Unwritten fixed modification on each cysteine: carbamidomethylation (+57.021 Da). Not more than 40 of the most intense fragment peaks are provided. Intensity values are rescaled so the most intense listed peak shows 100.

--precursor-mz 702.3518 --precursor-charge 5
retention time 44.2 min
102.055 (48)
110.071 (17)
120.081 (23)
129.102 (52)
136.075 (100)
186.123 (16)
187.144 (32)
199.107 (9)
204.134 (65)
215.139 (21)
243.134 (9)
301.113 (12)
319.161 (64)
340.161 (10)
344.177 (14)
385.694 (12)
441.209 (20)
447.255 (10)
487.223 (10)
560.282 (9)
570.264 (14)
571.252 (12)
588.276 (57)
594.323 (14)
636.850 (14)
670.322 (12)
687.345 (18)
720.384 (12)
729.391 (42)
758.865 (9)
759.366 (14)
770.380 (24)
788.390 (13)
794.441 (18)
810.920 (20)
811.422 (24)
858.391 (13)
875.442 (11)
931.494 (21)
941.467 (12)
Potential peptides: {"TPAGNFVTLEEGKGDLEEYGQDLLHTVFKN(+0.98)GK": "very strong"}
Precursor mass error: +0.6 ppm | Matched intensity: 93% | Bond coverage: 16 of 31 | Species: Homo sapiens | Order not shown by the fragments: T1-P2, A3-N5, L9-D15, L16-E17, G20-Q21, D22-L24, T26-V27, G31-K32
Fragment matches: 204.134 (y2) | 319.161 (y3) | 447.255 (y4) | 594.323 (y5) | 794.441 (y7) | 931.494 (y8) | 636.850 (y11^2) | 729.391 (y13^2) | 810.920 (y14^2) | 875.442 (y15^2) | 199.107 (b2) | 441.209 (b5) | 588.276 (b6) | 687.345 (b7) | 788.390 (b8) | 758.865 (b15^2) | 129.102 (y1-18) | 186.123 (y2-18) | 720.384 (y13-18^2) | 570.264 (b6-18) | 571.252 (b6-17) | 670.322 (b7-17) | 770.380 (b8-18) | 560.282 (a6) | 187.144 (int TL-28) | 215.139 (int TL) | 243.134 (int LE) | 301.113 (int GQD) | 340.161 (int PAGN) | 102.055 (imm(E)) | 110.071 (imm(H)) | 120.081 (imm(F)) | 136.075 (imm(Y)) | 759.366 (b15^2 iso1) | 811.422 (y14^2 iso1)

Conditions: Origin (species): Homo sapiens. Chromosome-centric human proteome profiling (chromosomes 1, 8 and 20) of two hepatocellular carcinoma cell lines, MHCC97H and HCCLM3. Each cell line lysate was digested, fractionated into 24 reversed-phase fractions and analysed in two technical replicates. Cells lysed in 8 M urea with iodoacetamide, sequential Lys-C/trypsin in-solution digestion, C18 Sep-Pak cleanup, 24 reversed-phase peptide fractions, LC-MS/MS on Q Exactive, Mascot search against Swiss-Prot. Conditions of this sample: run type: fraction series; strain: MHCC97H; material: cells; health: hepatocellular carcinoma; method: Q Exactive, data-dependent LC-MS/MS. Fragmentation method: HCD.